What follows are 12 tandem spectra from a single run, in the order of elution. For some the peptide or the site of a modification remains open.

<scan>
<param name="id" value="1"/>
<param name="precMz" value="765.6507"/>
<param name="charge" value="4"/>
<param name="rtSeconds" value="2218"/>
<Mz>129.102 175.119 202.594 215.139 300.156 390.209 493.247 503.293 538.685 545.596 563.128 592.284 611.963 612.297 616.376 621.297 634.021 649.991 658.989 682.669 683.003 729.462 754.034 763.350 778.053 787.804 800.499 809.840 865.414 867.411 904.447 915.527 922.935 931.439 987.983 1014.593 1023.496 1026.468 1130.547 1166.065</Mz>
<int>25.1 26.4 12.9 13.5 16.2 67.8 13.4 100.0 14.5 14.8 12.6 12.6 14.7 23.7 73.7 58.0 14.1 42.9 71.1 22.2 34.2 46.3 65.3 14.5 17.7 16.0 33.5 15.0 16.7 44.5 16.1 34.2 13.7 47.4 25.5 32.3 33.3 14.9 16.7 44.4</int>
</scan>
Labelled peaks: [(175.119, "y1"), (300.156, "internal DAL"), (390.209, "y4"), (503.293, "y5"), (616.376, "y6"), (621.297, "b16^3"), (658.989, "b17^3"), (682.669, "b18^3"), (683.003, "b18^3 isotope"), (729.462, "y7"), (754.034, "b20^3"), (800.499, "y8"), (867.411, "b15^2"), (915.527, "y9"), (931.439, "b16^2"), (987.983, "b17^2"), (1014.593, "y10"), (1023.496, "b18^2"), (1130.547, "b20^2"), (1166.065, "b21^2")]
Best candidate: ISHHENQVQVHSEHAQLAVDALLIASGR
Confidence in the match: 90%
Modified residues: none | Cleavages seen: 11 of 27 | Taxon: Escherichia coli | Precursor neutral mass: 3058.574 Da

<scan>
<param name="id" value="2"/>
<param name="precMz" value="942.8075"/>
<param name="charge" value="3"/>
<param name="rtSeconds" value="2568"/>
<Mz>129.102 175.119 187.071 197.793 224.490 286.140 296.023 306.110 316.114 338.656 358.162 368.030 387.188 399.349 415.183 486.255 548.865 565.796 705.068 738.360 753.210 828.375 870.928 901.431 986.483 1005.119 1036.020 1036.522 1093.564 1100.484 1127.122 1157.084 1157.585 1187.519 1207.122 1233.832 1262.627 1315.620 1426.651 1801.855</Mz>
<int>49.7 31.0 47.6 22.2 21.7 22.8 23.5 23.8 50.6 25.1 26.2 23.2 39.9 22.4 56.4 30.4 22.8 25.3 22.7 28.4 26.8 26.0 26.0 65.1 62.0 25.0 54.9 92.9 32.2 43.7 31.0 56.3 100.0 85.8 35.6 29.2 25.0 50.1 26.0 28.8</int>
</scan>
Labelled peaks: [(129.102, "a2"), (175.119, "y1"), (187.071, "internal GE"), (286.140, "b3"), (316.114, "internal GEE"), (358.162, "internal EEV"), (387.188, "a4"), (415.183, "b4"), (738.360, "y6"), (828.375, "y14-H2O^2"), (901.431, "y15^2"), (986.483, "y17^2"), (1036.020, "y18^2"), (1036.522, "b19-NH3^2"), (1100.484, "y9"), (1157.084, "y20^2"), (1157.585, "y20^2 isotope"), (1187.519, "y10"), (1262.627, "y22-NH3^2"), (1315.620, "y11"), (1426.651, "y12-NH3"), (1801.855, "y15")]
Best candidate: VGEEVEIVGIKETQKSTC[+57.0215]TGVEMFR
Confidence in the match: 90%
Modified residues: carbamidomethylation on C18 | Cleavages seen: 11 of 24 | Taxon: Escherichia coli | Precursor neutral mass: 2825.401 Da

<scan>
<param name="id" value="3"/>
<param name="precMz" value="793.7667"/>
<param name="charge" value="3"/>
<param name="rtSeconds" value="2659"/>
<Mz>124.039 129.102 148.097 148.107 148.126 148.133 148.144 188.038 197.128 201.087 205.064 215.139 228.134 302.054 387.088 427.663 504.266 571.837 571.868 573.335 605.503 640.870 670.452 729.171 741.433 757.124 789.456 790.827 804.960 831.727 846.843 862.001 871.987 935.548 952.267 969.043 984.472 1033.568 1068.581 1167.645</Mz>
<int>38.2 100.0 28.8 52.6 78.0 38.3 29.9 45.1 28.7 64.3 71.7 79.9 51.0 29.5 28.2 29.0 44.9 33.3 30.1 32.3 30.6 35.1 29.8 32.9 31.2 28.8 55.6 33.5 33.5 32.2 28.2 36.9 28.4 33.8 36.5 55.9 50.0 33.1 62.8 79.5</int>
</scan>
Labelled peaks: [(129.102, "y1-H2O"), (215.139, "a2"), (640.870, "y11^2"), (804.960, "y14^2"), (969.043, "y17^2"), (1033.568, "y18^2"), (1068.581, "y9"), (1167.645, "y10")]
Best candidate: ELAETNITQVIVTHEVEVARK
Confidence in the match: 90%
Modified residues: none | Cleavages seen: 6 of 20 | Taxon: Escherichia coli | Precursor neutral mass: 2378.278 Da

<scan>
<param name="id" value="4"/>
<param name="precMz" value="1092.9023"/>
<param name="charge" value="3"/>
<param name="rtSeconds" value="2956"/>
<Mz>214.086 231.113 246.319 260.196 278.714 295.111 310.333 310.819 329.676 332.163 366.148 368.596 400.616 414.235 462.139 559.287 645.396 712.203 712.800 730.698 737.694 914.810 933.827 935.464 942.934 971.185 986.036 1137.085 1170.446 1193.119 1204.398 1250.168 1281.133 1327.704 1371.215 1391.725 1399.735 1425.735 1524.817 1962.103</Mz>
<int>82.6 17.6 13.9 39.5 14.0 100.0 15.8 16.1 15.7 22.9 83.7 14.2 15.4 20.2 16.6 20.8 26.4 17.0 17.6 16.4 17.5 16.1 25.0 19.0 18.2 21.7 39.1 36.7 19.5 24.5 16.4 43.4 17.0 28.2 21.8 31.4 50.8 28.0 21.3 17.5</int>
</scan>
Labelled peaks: [(231.113, "b2-CH4SO"), (260.196, "y2"), (295.111, "b2"), (332.163, "internal M[+15.9949]AL"), (366.148, "b3"), (414.235, "internal VVTN"), (559.287, "b6-CH4SO"), (645.396, "y6"), (971.185, "y28^3"), (986.036, "y18^2"), (1193.119, "y22^2"), (1327.704, "y25^2"), (1371.215, "y26^2"), (1399.735, "y27^2")]
Best candidate: FM[+15.9949]ALGSGVIIDADKGYVVTNNHVVDNATVIK
Confidence in the match: 90%
Modified residues: oxidation on M2 | Cleavages seen: 9 of 30 | Taxon: Escherichia coli | Precursor neutral mass: 3275.685 Da

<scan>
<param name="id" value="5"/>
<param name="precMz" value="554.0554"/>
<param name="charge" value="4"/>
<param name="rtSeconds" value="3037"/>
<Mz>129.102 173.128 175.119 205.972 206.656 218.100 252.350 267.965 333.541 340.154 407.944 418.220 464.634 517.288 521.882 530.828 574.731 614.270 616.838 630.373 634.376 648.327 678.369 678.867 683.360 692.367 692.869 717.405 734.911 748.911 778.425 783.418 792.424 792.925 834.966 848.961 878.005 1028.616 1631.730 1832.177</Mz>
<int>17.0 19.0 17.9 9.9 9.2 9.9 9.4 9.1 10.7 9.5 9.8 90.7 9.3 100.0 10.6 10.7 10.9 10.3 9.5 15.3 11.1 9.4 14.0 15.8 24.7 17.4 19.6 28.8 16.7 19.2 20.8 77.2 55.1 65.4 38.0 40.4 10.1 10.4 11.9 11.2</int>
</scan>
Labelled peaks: [(175.119, "y1"), (418.220, "y3"), (517.288, "y4"), (630.373, "y5"), (683.360, "b11-H2O^2"), (692.367, "b11^2"), (692.869, "b11^2 isotope"), (717.405, "y6"), (748.911, "b12^2"), (783.418, "b13-H2O^2"), (792.424, "b13^2"), (792.925, "b13^2 isotope"), (848.961, "b14^2")]
Best candidate: RIVEEELQRETLSIVGWR
Confidence in the match: 90%
Modified residues: none | Cleavages seen: 6 of 17 | Taxon: Escherichia coli | Precursor neutral mass: 2212.192 Da

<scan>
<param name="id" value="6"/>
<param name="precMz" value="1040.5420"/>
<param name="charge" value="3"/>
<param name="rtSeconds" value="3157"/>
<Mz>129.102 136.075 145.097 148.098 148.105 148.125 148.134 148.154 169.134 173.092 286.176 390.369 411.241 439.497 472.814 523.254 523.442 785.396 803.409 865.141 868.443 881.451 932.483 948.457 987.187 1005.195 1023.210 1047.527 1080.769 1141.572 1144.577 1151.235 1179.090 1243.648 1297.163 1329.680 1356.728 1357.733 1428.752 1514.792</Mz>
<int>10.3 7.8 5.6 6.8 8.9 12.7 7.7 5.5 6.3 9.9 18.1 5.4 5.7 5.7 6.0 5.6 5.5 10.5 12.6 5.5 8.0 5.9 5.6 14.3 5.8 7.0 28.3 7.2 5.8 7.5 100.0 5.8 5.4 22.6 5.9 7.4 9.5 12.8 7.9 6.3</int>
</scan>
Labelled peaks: [(136.075, "imm. Y"), (145.097, "a2"), (173.092, "b2"), (286.176, "b3"), (523.254, "internal PVYY"), (785.396, "y6"), (803.409, "b14^2"), (948.457, "y7"), (1047.527, "y8"), (1144.577, "y9"), (1243.648, "y10"), (1356.728, "y11"), (1357.733, "y11 isotope"), (1514.792, "y13")]
Best candidate: TALYTKAEQQLDKDSAIVPVYYYVNAR
Confidence in the match: 90%
Modified residues: none | Cleavages seen: 9 of 26 | Taxon: Escherichia coli | Precursor neutral mass: 3118.604 Da

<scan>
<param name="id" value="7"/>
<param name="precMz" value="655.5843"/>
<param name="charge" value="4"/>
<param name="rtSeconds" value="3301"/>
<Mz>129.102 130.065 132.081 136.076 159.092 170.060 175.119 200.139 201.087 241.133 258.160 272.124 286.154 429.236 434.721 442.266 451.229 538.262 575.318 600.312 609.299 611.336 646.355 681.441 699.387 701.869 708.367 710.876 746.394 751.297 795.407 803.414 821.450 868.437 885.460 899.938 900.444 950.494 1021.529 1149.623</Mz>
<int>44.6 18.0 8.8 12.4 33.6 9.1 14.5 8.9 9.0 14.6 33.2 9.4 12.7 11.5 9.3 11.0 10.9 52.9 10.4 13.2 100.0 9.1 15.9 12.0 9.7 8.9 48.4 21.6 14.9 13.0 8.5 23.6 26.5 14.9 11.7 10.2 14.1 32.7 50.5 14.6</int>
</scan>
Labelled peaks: [(159.092, "imm. W"), (175.119, "y1"), (200.139, "internal AK"), (201.087, "internal AE"), (258.160, "a2"), (272.124, "internal AEA"), (286.154, "b2"), (434.721, "b7-NH3^2"), (442.266, "internal KAEI"), (451.229, "y3"), (538.262, "y4"), (575.318, "y10^2"), (609.299, "y5"), (646.355, "y12^2"), (699.387, "b6"), (701.869, "y13-H2O^2"), (708.367, "y6"), (710.876, "y13^2"), (746.394, "y14^2"), (803.414, "y15^2"), (821.450, "y7"), (868.437, "b7-NH3"), (885.460, "b7"), (899.938, "b16^2"), (900.444, "b16^2 isotope"), (950.494, "y8"), (1021.529, "y9"), (1149.623, "y10")]
Best candidate: WVKVEGWENAEAAKAEIVASFER
Confidence in the match: 99%
Modified residues: none | Cleavages seen: 16 of 22 | Taxon: Escherichia coli | Precursor neutral mass: 2618.308 Da

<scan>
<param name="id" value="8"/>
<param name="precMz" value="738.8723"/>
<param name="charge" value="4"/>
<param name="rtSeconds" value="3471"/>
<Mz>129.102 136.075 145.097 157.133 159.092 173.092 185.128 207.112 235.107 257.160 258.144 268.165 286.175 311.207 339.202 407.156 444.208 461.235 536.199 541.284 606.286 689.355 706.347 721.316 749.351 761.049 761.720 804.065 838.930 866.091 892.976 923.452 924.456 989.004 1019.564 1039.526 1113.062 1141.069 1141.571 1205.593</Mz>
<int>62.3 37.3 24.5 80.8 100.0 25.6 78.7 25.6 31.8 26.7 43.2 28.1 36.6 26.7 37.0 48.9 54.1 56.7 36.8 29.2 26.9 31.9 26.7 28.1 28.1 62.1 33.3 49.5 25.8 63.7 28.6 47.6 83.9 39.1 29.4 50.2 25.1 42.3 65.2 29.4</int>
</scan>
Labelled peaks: [(129.102, "y1-H2O"), (145.097, "internal AT-CO"), (157.133, "a2"), (159.092, "imm. W"), (173.092, "internal AT"), (185.128, "b2"), (257.160, "y2-H2O"), (258.144, "y2-NH3"), (268.165, "y4^2"), (286.175, "b3"), (339.202, "b4-H2O"), (761.049, "y19^3"), (804.065, "y20^3"), (866.091, "y21^3"), (923.452, "y23^3"), (924.456, "y15^2"), (1019.564, "y8"), (1141.069, "y19^2"), (1141.571, "y19^2 isotope"), (1205.593, "y20^2")]
Best candidate: LATAWEGFTKGDWQNEVNVRDFIQK
Confidence in the match: 90%
Modified residues: none | Cleavages seen: 8 of 24 | Taxon: Escherichia coli | Precursor neutral mass: 2951.460 Da

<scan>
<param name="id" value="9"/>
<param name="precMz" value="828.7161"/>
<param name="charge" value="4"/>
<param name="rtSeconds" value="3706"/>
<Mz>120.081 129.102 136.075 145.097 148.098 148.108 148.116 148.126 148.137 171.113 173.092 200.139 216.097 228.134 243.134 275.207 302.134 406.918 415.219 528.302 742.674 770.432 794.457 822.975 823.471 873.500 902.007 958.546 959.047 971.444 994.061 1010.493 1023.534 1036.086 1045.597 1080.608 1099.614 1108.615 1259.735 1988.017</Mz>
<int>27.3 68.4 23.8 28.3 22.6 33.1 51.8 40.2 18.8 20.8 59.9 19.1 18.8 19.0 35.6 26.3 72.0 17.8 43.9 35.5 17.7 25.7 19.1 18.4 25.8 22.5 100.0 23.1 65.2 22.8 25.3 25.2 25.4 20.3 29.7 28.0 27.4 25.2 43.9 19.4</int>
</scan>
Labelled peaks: [(129.102, "y1-H2O"), (136.075, "imm. Y"), (145.097, "a2"), (171.113, "internal LG"), (173.092, "b2"), (200.139, "internal NL-CO"), (216.097, "internal NT"), (228.134, "internal NL"), (243.134, "internal EL"), (275.207, "y2"), (302.134, "b3"), (415.219, "b4"), (528.302, "b5"), (770.432, "b7"), (794.457, "y14^2"), (822.975, "y15^2"), (823.471, "y15^2 isotope"), (873.500, "y16^2"), (902.007, "y17^2"), (958.546, "y18^2"), (994.061, "y19^2"), (1036.086, "y20-NH3^2"), (1099.614, "y22-H2O^2"), (1108.615, "y22^2"), (1259.735, "y11")]
Best candidate: TAELLLEVNLGATAIGTGLNTPKEYSPLAVKK
Confidence in the match: 90%
Modified residues: none | Cleavages seen: 14 of 31 | Taxon: Escherichia coli | Precursor neutral mass: 3310.835 Da

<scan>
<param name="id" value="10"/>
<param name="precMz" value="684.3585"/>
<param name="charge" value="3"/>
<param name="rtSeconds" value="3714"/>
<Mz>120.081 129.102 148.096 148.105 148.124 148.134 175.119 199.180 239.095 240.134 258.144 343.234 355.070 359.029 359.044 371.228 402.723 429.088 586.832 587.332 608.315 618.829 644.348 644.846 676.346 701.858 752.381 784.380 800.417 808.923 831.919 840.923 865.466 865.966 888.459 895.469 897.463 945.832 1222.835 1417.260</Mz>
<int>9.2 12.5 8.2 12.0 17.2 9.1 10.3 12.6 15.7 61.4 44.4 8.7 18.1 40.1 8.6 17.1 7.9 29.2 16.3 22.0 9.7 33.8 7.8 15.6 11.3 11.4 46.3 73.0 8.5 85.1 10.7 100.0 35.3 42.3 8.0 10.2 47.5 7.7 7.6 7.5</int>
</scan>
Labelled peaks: [(120.081, "imm. F"), (175.119, "y1"), (240.134, "b3-H2O"), (258.144, "b3"), (343.234, "a4"), (371.228, "b4"), (586.832, "y10-CH4SO^2"), (587.332, "y10-CH4SO^2 isotope"), (618.829, "y10^2"), (644.348, "y11-CH4SO^2"), (676.346, "y11^2"), (752.381, "y13-CH4SO^2"), (784.380, "y13^2"), (808.923, "y14-CH4SO^2"), (831.919, "y14-H2O^2"), (840.923, "y14^2"), (865.466, "y15-CH4SO^2"), (865.966, "y15-CH4SO^2 isotope"), (888.459, "y15-H2O^2"), (897.463, "y15^2")]
Best candidate: GSLLLTDDAREVFQM[+15.9949]ALR
Confidence in the match: 90%
Modified residues: oxidation on M15 | Cleavages seen: 6 of 17 | Taxon: Escherichia coli | Precursor neutral mass: 2050.054 Da

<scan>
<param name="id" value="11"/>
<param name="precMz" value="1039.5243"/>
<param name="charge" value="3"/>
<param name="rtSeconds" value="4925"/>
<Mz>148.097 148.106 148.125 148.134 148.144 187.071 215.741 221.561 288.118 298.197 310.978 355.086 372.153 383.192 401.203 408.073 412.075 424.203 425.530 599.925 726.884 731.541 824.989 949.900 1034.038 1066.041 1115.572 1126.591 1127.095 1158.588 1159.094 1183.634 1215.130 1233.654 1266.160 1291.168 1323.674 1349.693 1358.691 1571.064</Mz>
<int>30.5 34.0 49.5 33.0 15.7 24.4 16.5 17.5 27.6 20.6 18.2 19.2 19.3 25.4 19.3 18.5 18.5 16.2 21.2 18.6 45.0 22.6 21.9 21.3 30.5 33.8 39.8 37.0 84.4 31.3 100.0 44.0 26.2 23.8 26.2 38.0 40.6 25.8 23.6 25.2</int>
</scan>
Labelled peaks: [(187.071, "b2"), (288.118, "b3"), (383.192, "b4-H2O"), (401.203, "b4"), (1126.591, "b21^2"), (1127.095, "b21^2 isotope"), (1158.588, "y21^2"), (1215.130, "y22^2"), (1349.693, "y25-H2O^2"), (1358.691, "y25^2")]
Best candidate: GETLADTISVISTYVDAIVM[+15.9949]RHPQEGAAR
Confidence in the match: 60%
Precursor neutral mass: 3115.551 Da

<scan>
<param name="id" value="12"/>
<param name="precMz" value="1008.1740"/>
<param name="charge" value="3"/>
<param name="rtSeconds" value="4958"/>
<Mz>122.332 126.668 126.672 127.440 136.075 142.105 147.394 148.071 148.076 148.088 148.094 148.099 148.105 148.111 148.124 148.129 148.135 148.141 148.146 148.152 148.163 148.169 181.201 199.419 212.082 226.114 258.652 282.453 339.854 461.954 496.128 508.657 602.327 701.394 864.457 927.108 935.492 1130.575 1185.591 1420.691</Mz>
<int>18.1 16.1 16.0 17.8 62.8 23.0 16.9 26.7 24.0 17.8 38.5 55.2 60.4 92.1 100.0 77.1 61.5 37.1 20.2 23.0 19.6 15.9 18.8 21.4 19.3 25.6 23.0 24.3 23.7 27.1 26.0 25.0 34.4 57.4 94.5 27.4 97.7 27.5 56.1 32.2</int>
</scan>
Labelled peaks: [(136.075, "imm. Y"), (602.327, "y5"), (701.394, "y6"), (864.457, "y7"), (935.492, "y8"), (1185.591, "y10")]
Best candidate: YDLGTLTPTLDNVSIYASYAYVNAEIR
Confidence in the match: 60%
Precursor neutral mass: 3021.500 Da

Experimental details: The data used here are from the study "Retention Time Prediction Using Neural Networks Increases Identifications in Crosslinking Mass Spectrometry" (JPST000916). The material is from Escherichia coli. The sample: material: Fanconi anaemia monoubiquitin ligase complex; extract: SCX fractionation; fraction: SCX 25 to 28. Proteolytic enzyme: trypsin. Spectrometer: Q Exactive.